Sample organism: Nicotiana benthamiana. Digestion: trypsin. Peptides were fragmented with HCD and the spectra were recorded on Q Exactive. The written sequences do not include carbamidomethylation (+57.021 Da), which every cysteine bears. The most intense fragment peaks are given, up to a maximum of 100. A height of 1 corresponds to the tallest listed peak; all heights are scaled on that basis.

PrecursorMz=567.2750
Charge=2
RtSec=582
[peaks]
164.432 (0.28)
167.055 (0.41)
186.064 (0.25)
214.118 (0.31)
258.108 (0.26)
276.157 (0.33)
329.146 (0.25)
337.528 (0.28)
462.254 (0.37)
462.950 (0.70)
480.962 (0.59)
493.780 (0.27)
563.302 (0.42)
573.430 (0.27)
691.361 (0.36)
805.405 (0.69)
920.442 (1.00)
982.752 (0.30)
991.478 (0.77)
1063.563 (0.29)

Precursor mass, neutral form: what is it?
The expression (m/z − 1.00728) × 2 evaluates to 1132.535 Da.

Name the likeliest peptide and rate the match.
AAADNQTSVEK (99%)

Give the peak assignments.
b3+ 214.118, internal AAD 258.108, y2+ 276.157, b4+ 329.146, y4+ 462.254, y5+ 563.302, y6+ 691.361, y7+ 805.405, y8+ 920.442, y9+ 991.478

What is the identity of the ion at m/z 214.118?
The ion observed at m/z 214.118 is b3+. It represents the first 3 residues (AAA), charge 1+.